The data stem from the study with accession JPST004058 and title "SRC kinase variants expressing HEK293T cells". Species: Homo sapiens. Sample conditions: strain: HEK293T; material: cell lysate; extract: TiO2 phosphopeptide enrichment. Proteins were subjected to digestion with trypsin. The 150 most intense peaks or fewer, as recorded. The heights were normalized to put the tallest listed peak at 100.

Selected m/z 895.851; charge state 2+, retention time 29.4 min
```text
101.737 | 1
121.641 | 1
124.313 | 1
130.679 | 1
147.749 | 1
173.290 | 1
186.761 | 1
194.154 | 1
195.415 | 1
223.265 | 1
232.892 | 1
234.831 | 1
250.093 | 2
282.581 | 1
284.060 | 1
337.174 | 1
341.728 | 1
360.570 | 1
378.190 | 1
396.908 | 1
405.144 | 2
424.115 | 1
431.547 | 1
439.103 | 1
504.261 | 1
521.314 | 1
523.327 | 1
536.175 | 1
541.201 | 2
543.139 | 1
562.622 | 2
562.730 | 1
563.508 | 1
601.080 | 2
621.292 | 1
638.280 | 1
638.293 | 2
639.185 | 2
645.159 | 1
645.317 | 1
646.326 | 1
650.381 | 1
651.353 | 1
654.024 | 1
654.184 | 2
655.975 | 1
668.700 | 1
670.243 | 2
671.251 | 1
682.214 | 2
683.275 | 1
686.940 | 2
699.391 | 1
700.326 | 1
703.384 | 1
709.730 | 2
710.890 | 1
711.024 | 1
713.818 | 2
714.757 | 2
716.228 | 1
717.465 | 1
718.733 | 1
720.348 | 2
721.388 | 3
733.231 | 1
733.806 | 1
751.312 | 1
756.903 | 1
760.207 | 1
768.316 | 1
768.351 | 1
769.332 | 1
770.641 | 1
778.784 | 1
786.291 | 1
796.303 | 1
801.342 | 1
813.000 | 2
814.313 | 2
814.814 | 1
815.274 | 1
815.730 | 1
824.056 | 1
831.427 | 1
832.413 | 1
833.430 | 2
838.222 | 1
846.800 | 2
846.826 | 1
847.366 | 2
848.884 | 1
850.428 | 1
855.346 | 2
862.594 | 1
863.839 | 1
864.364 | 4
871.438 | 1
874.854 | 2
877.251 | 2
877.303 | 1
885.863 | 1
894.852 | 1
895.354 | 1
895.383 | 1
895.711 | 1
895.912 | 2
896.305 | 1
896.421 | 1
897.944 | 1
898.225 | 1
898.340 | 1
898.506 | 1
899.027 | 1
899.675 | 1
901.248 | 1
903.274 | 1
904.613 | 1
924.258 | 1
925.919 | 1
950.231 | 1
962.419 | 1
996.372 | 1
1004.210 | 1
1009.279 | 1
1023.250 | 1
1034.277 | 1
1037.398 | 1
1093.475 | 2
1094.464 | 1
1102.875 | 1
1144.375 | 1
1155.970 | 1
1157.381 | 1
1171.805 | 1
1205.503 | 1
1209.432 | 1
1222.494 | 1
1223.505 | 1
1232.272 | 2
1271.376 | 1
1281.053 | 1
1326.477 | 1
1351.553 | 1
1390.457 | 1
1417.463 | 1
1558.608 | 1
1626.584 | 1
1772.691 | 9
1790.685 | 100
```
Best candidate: YM[Oxidation]EEEY[Phospho]EAEFQVK [90%]
Formula: C76H108N15O31PS
Theoretical neutral mass: 1789.6794 Da
Intensity explained: 47%
Source protein: Activating transcription factor 7-interacting protein 1 (ATF7IP, Q6VMQ6)
Location: 572-584
Taxon: Homo sapiens
Precursor neutral mass: 1789.687 Da
Stretches of unproven order: M2-E3, A8-E9, Q11-K13
What each peak is: 521.314 y4, 703.384 y6-H2O, 721.388 y6, 814.313 y12++, 814.814 y12++ isotope, 832.413 y7-H2O, 850.428 y7, 1093.475 y8, 1222.494 y9, 1223.505 y9 isotope, 1351.553 y10, 1417.463 b10, 1626.584 b12-H2O, 1790.685 parent